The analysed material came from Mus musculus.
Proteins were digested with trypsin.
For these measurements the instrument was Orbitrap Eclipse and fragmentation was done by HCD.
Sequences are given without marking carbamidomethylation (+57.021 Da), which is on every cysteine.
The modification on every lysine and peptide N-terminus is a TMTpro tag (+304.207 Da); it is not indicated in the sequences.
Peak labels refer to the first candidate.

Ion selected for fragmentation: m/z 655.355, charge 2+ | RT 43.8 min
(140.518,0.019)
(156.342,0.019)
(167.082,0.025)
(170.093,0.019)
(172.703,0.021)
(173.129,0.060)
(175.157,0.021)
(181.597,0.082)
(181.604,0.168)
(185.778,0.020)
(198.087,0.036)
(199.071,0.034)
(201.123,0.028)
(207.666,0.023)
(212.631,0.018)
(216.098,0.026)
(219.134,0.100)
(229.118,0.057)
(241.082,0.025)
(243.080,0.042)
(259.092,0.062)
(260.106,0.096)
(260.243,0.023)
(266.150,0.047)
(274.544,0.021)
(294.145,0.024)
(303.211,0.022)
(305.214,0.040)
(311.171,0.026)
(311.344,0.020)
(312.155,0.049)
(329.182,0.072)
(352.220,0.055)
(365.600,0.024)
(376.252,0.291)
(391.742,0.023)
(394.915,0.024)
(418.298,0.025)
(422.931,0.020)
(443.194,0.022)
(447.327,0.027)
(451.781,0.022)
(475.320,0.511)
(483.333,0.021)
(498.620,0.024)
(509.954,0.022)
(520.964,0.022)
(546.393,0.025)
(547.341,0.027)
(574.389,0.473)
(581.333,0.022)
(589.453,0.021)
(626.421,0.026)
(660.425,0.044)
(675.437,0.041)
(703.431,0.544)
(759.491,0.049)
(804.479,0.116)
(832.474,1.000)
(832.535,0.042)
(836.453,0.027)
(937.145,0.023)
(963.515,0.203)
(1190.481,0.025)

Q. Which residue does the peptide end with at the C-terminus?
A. Leucine or isoleucine, symbol L/I.

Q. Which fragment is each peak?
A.
198.087  internal-QS-H2O
201.123  y2-H2O
216.098  internal-QS
219.134  y2
229.118  internal-VE
241.082  internal-EE-H2O
259.092  internal-EE
260.106  internal-MQ
305.214  tag ion
329.182  y3-H2O
376.252  b1
447.327  a2
475.320  b2
546.393  a3
574.389  b3
675.437  a4
703.431  b4
804.479  a5
832.474  b5
963.515  b6

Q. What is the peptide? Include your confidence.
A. AVVEEMQSL
P(correct): 99%

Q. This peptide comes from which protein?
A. Transducin beta-like protein 2 (Tbl2, Q9R099), residues 402 to 410.

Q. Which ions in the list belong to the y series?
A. y2.

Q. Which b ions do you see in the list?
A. b1, b2, b3, b4, b5 and b6.